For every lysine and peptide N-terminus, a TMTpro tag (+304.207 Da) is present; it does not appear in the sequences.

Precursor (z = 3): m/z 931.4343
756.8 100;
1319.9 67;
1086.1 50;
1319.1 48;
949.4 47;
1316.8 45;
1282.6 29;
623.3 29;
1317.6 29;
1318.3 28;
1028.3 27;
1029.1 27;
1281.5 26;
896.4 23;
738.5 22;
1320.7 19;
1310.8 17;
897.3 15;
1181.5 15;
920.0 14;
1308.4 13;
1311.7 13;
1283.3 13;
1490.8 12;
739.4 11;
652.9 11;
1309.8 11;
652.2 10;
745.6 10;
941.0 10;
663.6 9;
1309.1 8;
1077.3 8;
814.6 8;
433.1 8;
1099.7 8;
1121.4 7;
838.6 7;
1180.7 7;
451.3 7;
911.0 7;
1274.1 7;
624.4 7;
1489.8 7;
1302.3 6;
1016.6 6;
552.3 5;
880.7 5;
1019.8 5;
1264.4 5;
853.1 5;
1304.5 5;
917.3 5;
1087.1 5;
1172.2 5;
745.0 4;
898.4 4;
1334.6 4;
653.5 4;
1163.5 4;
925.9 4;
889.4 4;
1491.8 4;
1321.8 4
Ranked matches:
1. QYANDNGVDGEWTYDDATK + a sodium ion in place of a proton (+21.982 Da) (site open)	90%
Measured neutral mass: 2791.281 Da
Peak labels: 451.3 -> y(1), 552.3 -> y(2), 623.3 -> y(3), 738.5 -> y(4), 1016.6 -> y(6), 652.2 -> y(8)(2+), 756.8 -> y(10)(2+), 949.4 -> y(14)(2+), 1180.7 -> y(18)(2+), 433.1 -> b(1), 896.4 -> b(5), 1281.5 -> b(9), 745.6 -> b(11)(2+), 838.6 -> b(12)(2+), 1028.3 -> b(15)(2+), 624.4 -> y(3) iso1, 739.4 -> y(4) iso1, 897.3 -> b(5) iso1

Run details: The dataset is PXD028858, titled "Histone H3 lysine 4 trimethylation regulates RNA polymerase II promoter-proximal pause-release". The origin of the sample is Mus musculus. Experimental condition: strain: E14 embryonic stem cells, DPY30-mAID; material: cells; extract: immunoprecipitate; mixed conditions: vehicle (DMSO) 0 h and auxin 8 h; anti-RNA polymerase II and IgG control pull-downs. Proteolysis: trypsin. Run on Orbitrap Fusion Lumos, fragmented with CID. Fragment tolerance: 0.5 m/z.